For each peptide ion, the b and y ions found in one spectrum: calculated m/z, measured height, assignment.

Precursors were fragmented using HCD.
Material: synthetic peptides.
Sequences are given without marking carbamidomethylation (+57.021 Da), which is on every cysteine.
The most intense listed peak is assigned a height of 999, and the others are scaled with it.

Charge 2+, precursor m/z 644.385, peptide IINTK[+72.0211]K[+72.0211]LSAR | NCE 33
175.119 ... 187 y1
227.175 ... 175 b2
246.156 ... 85 y2
333.188 ... 179 y3
341.218 ... 80 b3
423.756 ... 38 y6++
442.266 ... 13 b4
446.272 ... 193 y4
474.280 ... 52 y7++
531.301 ... 70 y8++
587.843 ... 15 y9++
646.388 ... 307 y5
846.504 ... 254 y6
947.552 ... 323 y7
1061.595 ... 999 y8
1174.679 ... 62 y9

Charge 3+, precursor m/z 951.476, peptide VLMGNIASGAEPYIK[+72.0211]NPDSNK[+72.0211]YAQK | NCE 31
147.113 ... 537 y1
213.160 ... 209 b2
275.171 ... 173 y2
344.200 ... 17 b3
346.208 ... 421 y3
355.198 ... 256 y5++
401.222 ... 148 b4
509.272 ... 100 y4
515.265 ... 56 b5
561.775 ... 219 y9++
628.349 ... 262 b6
699.386 ... 32 b7
709.388 ... 8 y5
775.396 ... 32 y12++
823.431 ... 183 y6
910.463 ... 286 y7
914.469 ... 147 b17++
914.476 ... 147 b10
1025.490 ... 159 y8
1043.519 ... 284 b11
1077.521 ... 196 y18++
1122.543 ... 999 y9
1140.572 ... 185 b12
1172.578 ... 14 b21++
1226.603 ... 7 y21++
1236.585 ... 263 y10
1303.635 ... 56 b13
1416.719 ... 43 b14
1436.702 ... 27 y11
1549.786 ... 19 y12

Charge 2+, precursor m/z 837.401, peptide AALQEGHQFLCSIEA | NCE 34
143.081 ... 93 b2
219.098 ... 195 y2
256.166 ... 119 b3
332.182 ... 60 y3
384.224 ... 56 b4
418.206 ... 62 b8++
491.741 ... 268 b9++
513.267 ... 86 b5
548.283 ... 125 b10++
570.288 ... 12 b6
579.244 ... 17 y5
628.298 ... 12 b11++
707.347 ... 271 b7
835.406 ... 527 b8
982.474 ... 999 b9
1095.558 ... 758 b10
1104.514 ... 14 y9
1255.589 ... 189 b11
1342.621 ... 207 b12
1455.705 ... 39 b13

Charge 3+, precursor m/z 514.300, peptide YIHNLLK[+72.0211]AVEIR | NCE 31
209.126 ... 12 y3++
258.661 ... 45 y4++
288.203 ... 480 y2
394.237 ... 98 y6++
414.214 ... 176 b3
417.246 ... 311 y3
477.774 ... 24 b7++
516.314 ... 491 y4
528.257 ... 147 b4
587.351 ... 999 y5
632.872 ... 30 y10++
641.341 ... 469 b5
754.425 ... 260 b6
787.467 ... 415 y6
900.551 ... 28 y7
954.541 ... 3 b7
1013.635 ... 16 y8
1025.578 ... 40 b8
1124.646 ... 8 b9
1127.678 ... 11 y9

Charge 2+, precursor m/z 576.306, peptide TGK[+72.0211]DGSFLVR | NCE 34
159.076 ... 129 b2
175.119 ... 879 y1
274.187 ... 108 y2
359.193 ... 210 b3
387.271 ... 92 y3
474.219 ... 42 b4
497.272 ... 48 y8++
621.372 ... 97 y5
678.393 ... 622 y6
793.420 ... 999 y7
993.536 ... 136 y8
1050.558 ... 95 y9

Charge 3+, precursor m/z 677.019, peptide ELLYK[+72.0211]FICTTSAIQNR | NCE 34
175.119 ... 728 y1
243.134 ... 501 b2
289.162 ... 137 y2
356.218 ... 124 b3
360.202 ... 37 b5++
417.220 ... 478 y3
519.281 ... 43 b4
530.305 ... 548 y4
601.342 ... 556 y5
688.374 ... 999 y6
719.397 ... 180 b5
789.421 ... 637 y7
806.918 ... 69 b13++
866.466 ... 228 b6
890.469 ... 632 y8
979.550 ... 96 b7
1341.676 ... 51 b10

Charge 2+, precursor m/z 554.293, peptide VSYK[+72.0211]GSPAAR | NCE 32
175.119 ... 73 y1
187.108 ... 124 b2
246.156 ... 21 y2
317.193 ... 10 y3
350.171 ... 23 b3
379.711 ... 177 y7++
414.246 ... 150 y4
431.719 ... 1 b8++
461.243 ... 199 y8++
501.278 ... 112 y5
504.759 ... 61 y9++
550.287 ... 26 b4
558.299 ... 999 y6
607.309 ... 3 b5
758.416 ... 382 y7
791.393 ... 1 b7
862.430 ... 6 b8
921.479 ... 187 y8
1008.511 ... 116 y9

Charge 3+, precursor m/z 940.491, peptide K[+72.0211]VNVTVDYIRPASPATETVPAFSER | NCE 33
175.119 ... 186 y1
300.192 ... 326 b2
304.162 ... 13 y2
353.680 ... 26 y6++
391.194 ... 19 y3
414.235 ... 402 b3
513.303 ... 144 b4
538.262 ... 16 y4
609.299 ... 17 y5
614.351 ... 29 b5
652.828 ... 5 y12++
706.352 ... 342 y6
713.419 ... 10 b6
780.389 ... 11 y15++
805.420 ... 52 y7
858.439 ... 96 y16++
906.468 ... 98 y8
914.981 ... 80 y17++
996.513 ... 436 y18++
1035.510 ... 45 y9
1054.026 ... 348 y19++
1103.561 ... 345 y20++
1136.558 ... 50 y10
1154.084 ... 975 y21++
1203.619 ... 252 y22++
1207.595 ... 26 y11
1260.640 ... 999 y23++
1304.648 ... 81 y12
1310.174 ... 127 y24++
1391.680 ... 25 y13
1428.785 ... 8 b12
1462.717 ... 7 y14
1515.817 ... 21 b13
1559.770 ... 123 y15

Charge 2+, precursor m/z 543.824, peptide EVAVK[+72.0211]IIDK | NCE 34
147.113 ... 617 y1
229.118 ... 130 b2
300.155 ... 93 b3
375.224 ... 653 y3
399.224 ... 80 b4
488.308 ... 634 y4
688.424 ... 999 y5

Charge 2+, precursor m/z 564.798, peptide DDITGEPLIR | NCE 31
175.119 ... 127 y1
231.061 ... 19 b2
288.203 ... 999 y2
344.145 ... 6 b3
393.229 ... 1 y7++
445.193 ... 7 b4
449.771 ... 1 y8++
498.340 ... 35 y4
627.382 ... 4 y5
631.257 ... 1 b6
684.404 ... 53 y6
785.452 ... 89 y7
898.536 ... 4 y8

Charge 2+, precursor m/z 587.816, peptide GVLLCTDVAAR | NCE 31
157.097 ... 327 b2
175.119 ... 378 y1
246.156 ... 37 y2
266.148 ... 6 y5++
270.181 ... 680 b3
317.193 ... 82 y3
383.265 ... 65 b4
396.687 ... 52 y7++
416.262 ... 259 y4
531.289 ... 138 y5
543.296 ... 78 b5
632.336 ... 432 y6
759.371 ... 6 b7
792.367 ... 999 y7
905.451 ... 416 y8
1018.535 ... 96 y9